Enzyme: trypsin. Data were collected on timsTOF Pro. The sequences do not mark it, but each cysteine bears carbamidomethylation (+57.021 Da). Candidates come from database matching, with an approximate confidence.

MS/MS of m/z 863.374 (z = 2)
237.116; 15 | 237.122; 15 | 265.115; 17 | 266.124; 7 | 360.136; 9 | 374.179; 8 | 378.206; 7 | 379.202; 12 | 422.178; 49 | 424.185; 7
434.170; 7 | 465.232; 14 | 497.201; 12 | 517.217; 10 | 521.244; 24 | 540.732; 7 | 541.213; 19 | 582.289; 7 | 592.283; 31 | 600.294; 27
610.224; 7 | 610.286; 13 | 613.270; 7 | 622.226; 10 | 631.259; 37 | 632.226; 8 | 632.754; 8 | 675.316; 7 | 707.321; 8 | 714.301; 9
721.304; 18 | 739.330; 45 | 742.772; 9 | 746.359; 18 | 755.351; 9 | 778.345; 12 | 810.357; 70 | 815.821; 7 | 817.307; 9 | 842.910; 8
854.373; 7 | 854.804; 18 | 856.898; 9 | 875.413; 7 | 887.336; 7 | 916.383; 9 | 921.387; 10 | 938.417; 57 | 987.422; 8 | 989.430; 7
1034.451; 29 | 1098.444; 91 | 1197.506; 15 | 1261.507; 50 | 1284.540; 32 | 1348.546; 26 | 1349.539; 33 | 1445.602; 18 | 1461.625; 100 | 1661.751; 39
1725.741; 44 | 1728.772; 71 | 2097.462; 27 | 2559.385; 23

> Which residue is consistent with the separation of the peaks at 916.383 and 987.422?
A difference of 71.039 is observed; it matches alanine (A), residue mass 71.037.

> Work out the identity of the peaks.
* 237.122 = a2
* 265.115 = b2
* 378.206 = b3
* 422.178 = y3
* 465.232 = b4
* 521.244 = y4
* 541.213 = y9-NH3 2+
* 592.283 = y5
* 610.286 = b5-H2O
* 631.259 = y10 2+
* 721.304 = y6-H2O
* 739.330 = y6
* 746.359 = y7-CH4SO
* 810.357 = y7
* 854.373 = precursor-H2O 2+
* 916.383 = b7
* 921.387 = y8-NH3
* 938.417 = y8
* 987.422 = b8
* 1034.451 = y9-CH4SO
* 1098.444 = y9
* 1197.506 = y10-CH4SO
* 1261.507 = y10
* 1284.540 = y11-CH4SO
* 1348.546 = y11
* 1349.539 = y11 13C
* 1461.625 = y12
* 1725.741 = precursor

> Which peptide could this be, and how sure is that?
TYLSYCQAM(ox)AVSCR (0.99)